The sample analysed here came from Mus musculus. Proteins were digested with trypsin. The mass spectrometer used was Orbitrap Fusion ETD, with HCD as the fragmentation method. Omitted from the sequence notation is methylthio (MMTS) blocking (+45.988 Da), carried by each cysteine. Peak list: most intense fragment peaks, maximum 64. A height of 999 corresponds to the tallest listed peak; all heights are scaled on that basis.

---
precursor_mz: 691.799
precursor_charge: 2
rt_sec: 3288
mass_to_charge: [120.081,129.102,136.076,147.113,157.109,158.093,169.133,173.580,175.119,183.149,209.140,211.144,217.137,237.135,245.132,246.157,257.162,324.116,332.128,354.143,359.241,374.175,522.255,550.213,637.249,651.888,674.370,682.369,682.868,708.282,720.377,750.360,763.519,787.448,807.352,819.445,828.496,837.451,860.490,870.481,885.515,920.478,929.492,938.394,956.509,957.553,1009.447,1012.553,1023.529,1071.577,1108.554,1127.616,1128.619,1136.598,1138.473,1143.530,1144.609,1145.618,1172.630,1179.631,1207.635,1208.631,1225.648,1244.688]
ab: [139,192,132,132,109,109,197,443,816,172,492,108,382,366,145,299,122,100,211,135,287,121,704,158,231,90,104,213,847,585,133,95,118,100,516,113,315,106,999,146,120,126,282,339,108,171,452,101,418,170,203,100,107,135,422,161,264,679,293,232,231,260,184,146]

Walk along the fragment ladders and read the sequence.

From precursor m/z 691.799 and charge 2+, the neutral mass comes to 1381.583 Da.

Reading the y ions from the C-terminus, with water plus a proton (19.018) as the start:
y1 175.119: +156.101 = R
y2 324.116: +148.997 = C(+45.99)
y4 550.213: +226.097 = a gap that could be E + P
y5 637.249: +87.036 = S
y6 708.282: +71.033 = A
y7 807.352: +99.070 = V
y8 938.394: +131.042 = M
y10 1138.473: +200.079 = a gap that could be A + E
Beyond the last y ion, up to the whole peptide (MH+): 244.12 = a gap that could be F + P, or L/I + M

Starting from a proton (1.007), the b series reads from the N-terminus:
b2 245.132: +244.125 = a gap that could be F + P, or L/I + M
b3 374.175: +129.043 = E

From b 374.175, y 938.394 and the neutral mass: 71.03 = A

Partial sequence: <gap 244.125>EAMVAS<gap 226.097>CR.

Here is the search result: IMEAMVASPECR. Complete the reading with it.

244.125 Da is IM, whose residues add up to 244.125.
226.097 Da is PE, whose residues add up to 226.095.
The peptide's calculated mass is 1381.586 Da.

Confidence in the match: confident
Peak identities:
- y1-H2O, 157.109
- y1-NH3, 158.093
- y1, 175.119
- a2, 217.137
- b2, 245.132
- y2, 324.116
- internal-MEA, 332.128
- b3, 374.175
- y4, 550.213
- y5, 637.249
- y6, 708.282
- y7, 807.352
- y8, 938.394
- y10, 1138.473